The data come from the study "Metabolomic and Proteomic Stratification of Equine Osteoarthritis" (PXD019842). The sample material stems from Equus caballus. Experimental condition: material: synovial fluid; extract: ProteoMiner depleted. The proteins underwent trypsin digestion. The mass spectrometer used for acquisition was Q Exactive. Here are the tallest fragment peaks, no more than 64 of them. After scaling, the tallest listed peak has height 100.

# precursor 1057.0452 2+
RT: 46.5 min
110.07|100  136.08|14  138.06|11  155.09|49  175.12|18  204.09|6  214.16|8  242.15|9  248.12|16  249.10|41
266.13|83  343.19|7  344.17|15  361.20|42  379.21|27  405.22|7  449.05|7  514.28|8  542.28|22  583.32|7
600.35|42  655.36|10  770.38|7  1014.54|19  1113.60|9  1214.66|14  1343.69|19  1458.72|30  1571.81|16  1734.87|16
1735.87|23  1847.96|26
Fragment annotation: {"110.07": "immonium H", "136.08": "immonium Y", "175.12": "y1", "214.16": "int(QL-CO)", "242.15": "int(QL)", "248.12": "b2-H2O", "249.10": "b2-NH3", "266.13": "b2", "361.20": "b3-H2O", "379.21": "b3", "405.22": "int(QLY)", "514.28": "a4", "542.28": "b4", "583.32": "y5-NH3", "600.35": "y5", "655.36": "b5", "770.38": "b6", "1014.54": "y9", "1113.60": "y10", "1214.66": "y11", "1343.69": "y12", "1458.72": "y13", "1571.81": "y14", "1734.87": "y15", "1735.87": "y15 M+1", "1847.96": "y16"}
Rank 1: HQLYIDETVNSNVPTNIR
Estimated probability: 99%
Also possible: nothing close
Modifications: none
Calculated mass: 2112.0600 Da
Backbone bonds with an ion: 10 of 17
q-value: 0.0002
Protein match: Fibrinogen beta chain (FGB, F6PH38)
Position in protein: 183-200